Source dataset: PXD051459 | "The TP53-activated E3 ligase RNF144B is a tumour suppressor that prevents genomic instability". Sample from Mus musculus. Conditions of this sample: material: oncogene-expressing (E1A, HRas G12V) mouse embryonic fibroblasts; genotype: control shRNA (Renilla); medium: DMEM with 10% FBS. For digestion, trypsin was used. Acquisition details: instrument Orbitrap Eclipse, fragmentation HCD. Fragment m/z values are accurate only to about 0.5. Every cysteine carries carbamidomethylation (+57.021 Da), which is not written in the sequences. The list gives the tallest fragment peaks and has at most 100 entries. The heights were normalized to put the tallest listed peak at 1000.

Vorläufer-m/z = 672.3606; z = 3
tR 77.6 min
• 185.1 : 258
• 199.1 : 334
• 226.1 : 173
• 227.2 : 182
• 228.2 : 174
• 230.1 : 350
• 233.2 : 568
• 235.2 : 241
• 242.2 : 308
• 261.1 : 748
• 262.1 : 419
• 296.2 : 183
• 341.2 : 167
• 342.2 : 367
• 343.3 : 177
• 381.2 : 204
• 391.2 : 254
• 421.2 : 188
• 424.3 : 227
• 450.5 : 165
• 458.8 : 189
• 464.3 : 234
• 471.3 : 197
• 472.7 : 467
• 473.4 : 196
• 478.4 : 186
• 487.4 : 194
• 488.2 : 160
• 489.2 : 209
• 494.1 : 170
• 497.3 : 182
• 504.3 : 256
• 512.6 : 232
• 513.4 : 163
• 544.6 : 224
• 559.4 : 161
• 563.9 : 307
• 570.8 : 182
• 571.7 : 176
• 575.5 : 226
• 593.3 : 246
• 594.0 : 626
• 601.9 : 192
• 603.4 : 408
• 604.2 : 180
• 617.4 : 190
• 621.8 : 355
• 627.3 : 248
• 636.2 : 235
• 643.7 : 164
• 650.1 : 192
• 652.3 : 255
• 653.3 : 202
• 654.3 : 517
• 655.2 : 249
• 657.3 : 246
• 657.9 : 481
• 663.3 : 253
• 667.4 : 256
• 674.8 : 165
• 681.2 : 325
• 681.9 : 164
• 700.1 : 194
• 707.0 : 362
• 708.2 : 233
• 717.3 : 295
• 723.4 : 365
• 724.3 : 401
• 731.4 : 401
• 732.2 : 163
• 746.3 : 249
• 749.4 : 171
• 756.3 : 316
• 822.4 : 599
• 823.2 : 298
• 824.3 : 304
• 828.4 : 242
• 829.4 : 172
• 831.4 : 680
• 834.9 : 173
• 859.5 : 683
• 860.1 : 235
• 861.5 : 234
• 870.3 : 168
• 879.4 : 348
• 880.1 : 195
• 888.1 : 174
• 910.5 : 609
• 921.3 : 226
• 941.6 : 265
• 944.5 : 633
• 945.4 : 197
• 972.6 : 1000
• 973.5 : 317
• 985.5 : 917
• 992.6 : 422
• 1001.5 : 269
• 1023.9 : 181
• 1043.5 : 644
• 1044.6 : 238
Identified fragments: 230.1 a2, 262.1 y2, 391.2 y3, 471.3 b4, 472.7 b8++, 504.3 y4, 603.4 y5, 604.2 y5 isotope, 650.1 y11++, 707.0 b12++, 717.3 b6, 731.4 y6, 732.2 y6 isotope, 756.3 b13++, 831.4 b7, 859.5 y7, 879.4 y15++, 944.5 b8, 945.4 b8 isotope, 972.6 y8, 973.5 y8 isotope, 1043.5 b9, 1044.6 b9 isotope
Ranked matches:
#1 RTVNMDNLVLQQVLESR (0.99)
Mods: none; Molecular formula: C84H147N27O28S; Calculated monoisotopic mass: 2014.0630 Da; Precursor error: -1.5 ppm; Explained intensity: 30%; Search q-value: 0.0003; Protein match: Gasdermin-E (Gsdme, Q9Z2D3); Protein positions: 135-151; Species: Mus musculus; Observed mass: 2014.060 Da; Residues whose order the peaks leave open: R1-T2, V3-N4, M5-D6, S16-R17